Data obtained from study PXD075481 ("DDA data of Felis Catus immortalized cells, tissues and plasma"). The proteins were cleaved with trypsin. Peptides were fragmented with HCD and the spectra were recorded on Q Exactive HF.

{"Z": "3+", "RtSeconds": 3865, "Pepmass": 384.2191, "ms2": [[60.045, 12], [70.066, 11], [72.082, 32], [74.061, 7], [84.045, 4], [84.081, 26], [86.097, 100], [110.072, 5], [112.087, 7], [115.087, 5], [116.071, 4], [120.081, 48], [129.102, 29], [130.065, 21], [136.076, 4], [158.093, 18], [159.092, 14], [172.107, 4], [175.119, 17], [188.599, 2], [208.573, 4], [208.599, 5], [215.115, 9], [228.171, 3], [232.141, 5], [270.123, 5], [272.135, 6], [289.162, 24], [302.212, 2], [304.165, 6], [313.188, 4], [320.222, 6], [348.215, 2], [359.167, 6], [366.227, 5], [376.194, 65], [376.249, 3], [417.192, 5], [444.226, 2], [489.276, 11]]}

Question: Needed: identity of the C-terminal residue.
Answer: R = arginine.

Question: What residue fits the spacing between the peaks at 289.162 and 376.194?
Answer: The separation is 87.032, consistent with serine (S) at residue mass 87.032.

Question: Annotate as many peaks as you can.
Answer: 175.119 is y1 +R; 232.141 is y2 +G; 289.162 is y3 +G; 376.194 is y4 +S; 188.599 is y4(2+); 489.276 is y5 +L; 228.171 is b2 +VK; 158.093 is y1-NH3; 215.115 is y2-NH3; 272.135 is y3-NH3; 359.167 is y4-NH3; 60.045 is immonium S; 72.082 is immonium V; 74.061 is immonium T; 84.081 is immonium K-NH3; 86.097 is immonium L/I; 112.087 is immonium R-NH3; 120.081 is immonium F; 159.092 is immonium W

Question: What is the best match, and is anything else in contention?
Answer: {"VKWTFLSGGR": "high, 98%"}

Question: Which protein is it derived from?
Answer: Brevican core protein (BCAN, P41725), residues 77 to 86.

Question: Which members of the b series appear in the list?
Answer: b2.